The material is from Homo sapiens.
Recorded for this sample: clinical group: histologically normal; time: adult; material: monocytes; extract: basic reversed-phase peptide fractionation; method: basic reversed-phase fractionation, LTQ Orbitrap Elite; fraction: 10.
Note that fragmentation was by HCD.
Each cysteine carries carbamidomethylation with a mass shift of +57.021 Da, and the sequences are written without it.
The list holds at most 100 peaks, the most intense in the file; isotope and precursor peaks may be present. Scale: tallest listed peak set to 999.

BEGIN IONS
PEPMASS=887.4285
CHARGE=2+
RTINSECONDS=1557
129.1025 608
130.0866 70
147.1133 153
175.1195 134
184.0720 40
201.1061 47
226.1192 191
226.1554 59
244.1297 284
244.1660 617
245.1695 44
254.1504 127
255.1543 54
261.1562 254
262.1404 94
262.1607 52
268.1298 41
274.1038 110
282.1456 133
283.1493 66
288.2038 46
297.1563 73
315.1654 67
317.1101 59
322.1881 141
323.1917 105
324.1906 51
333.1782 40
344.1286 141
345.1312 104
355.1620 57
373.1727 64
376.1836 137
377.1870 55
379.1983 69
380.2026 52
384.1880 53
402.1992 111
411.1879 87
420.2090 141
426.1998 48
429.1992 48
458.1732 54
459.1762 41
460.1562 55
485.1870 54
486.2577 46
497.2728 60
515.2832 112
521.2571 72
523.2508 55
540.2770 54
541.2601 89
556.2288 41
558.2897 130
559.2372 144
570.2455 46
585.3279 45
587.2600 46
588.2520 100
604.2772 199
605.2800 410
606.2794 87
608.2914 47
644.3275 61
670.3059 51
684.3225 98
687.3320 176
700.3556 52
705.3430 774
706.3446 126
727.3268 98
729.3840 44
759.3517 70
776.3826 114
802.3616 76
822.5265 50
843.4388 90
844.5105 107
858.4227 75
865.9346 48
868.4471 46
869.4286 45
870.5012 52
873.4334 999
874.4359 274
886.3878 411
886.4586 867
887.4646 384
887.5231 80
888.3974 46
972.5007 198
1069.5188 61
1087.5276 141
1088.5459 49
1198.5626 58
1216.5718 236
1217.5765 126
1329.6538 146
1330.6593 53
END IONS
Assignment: [Carbamyl]-SADKIEDVPAPSTSADK (prob. 0.99)
PTMs: carbamylation on the N-terminus | Mass error: -0.2 ppm | Explained intensity: 46% | Cleavages seen: 14 of 16 | Species: Homo sapiens | Neutral mass: 1772.842 Da
Annotated peaks:
129.1025,y1-H2O
130.0866,y1-NH3
147.1133,y1
184.0720,b2-H2O
244.1297,y2-H2O
262.1404,y2
274.1038,int SAD
315.1654,y3-H2O
317.1101,b3
333.1782,y3
373.1727,int PSTS
402.1992,y4-H2O
420.2090,y4
486.2577,int DKIE
521.2571,y5
540.2770,b5-H2O
541.2601,b5-NH3
558.2897,b5
559.2372,int PSTSAD
608.2914,y6
670.3059,b6-NH3
687.3320,b6
705.3430,y7
706.3446,y7 isotope
729.3840,y14++
759.3517,y8-NH3
776.3826,y8
802.3616,b7
873.4334,y9
874.4359,y9 isotope
972.5007,y10
1069.5188,b10
1087.5276,y11
1198.5626,y12-H2O
1216.5718,y12
1217.5765,y12 isotope
1329.6538,y13
1330.6593,y13 isotope